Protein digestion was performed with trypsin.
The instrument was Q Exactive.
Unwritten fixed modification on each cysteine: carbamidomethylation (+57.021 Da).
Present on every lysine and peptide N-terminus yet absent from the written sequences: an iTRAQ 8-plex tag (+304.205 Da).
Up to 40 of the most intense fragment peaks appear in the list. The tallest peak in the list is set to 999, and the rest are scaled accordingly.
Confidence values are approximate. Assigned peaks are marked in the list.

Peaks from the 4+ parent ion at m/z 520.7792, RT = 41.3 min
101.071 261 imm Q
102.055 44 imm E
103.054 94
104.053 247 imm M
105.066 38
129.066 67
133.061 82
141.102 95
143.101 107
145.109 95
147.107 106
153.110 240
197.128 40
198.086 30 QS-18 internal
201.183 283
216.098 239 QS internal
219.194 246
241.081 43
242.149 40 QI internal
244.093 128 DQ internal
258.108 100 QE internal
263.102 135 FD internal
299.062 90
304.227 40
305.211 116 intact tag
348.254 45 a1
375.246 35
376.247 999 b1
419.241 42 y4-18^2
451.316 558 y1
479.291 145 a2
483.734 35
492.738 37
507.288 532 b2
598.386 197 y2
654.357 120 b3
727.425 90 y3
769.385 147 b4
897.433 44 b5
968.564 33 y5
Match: AMFDQSQIQEFK (confidence 99%)
Elemental formula: C79[13C]14H146N22[15N]2O27S | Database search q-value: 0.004 | Measured neutral mass: 2079.088 Da | Order taken from the database: S6-Q7, I8-Q9